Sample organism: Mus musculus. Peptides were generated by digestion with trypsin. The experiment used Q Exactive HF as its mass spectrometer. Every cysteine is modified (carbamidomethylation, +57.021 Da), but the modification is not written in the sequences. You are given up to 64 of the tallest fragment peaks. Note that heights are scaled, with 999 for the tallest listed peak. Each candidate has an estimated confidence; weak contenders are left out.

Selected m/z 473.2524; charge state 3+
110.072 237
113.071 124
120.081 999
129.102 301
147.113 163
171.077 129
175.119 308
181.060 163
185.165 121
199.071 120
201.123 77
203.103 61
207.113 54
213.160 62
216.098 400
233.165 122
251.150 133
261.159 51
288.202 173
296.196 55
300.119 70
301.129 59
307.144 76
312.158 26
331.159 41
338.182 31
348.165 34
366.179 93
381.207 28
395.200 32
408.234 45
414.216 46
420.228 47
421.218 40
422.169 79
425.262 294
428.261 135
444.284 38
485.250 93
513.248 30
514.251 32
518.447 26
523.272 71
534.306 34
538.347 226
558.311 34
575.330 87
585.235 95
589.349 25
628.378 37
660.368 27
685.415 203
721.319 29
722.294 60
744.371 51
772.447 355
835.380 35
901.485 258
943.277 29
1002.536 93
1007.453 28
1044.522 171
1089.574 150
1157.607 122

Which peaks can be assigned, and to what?
175.12: y1
288.20: y2
425.26: y3
538.35: y4
685.42: y5
772.45: y6
901.49: y7
1002.54: y8
1089.57: y9
216.10: b2
408.23: y3-NH3
199.07: b2-NH3
312.16: b3-NH3
201.12: IS internal
233.17: FL-CO internal
251.15: LH internal
261.16: FL internal
485.25: SFLH internal
110.07: immonium H
120.08: immonium F

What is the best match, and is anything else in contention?
1. SQISTESFLHLR, 0.99

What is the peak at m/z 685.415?
It is y5 at m/z 685.415: the last 5 residues (FLHLR), charge 1+.

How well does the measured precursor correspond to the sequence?
Expected m/z 473.2527; deviation -0.5 ppm.

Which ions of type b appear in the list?
b2.